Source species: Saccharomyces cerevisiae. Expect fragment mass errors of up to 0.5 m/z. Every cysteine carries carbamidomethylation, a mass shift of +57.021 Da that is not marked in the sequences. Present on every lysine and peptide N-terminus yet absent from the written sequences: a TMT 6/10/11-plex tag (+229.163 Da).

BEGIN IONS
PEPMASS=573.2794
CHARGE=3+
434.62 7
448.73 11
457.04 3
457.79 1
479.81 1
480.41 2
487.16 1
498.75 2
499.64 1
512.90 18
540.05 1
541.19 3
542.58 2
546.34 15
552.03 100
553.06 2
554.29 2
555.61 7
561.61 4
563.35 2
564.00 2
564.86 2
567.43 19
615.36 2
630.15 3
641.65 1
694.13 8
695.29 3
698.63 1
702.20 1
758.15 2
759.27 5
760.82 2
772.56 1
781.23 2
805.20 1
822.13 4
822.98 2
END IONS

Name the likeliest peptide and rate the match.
{"SAVQSGHQGSNNM(+15.99)R": "almost certain"}

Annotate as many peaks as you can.
448.73  b(7)^2
512.90  b(8)^2
541.19  b(9)^2
552.03  y(10)^2
567.43  prec-H2O^3
694.13  y(6)
695.29  y(6) iso1
759.27  b(6)
822.13  y(7)
822.98  y(7) iso1

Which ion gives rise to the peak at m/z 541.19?
The peak at m/z 541.19 is the ion b(9)^2, which here means the first 9 residues (SAVQSGHQG), charge 2+.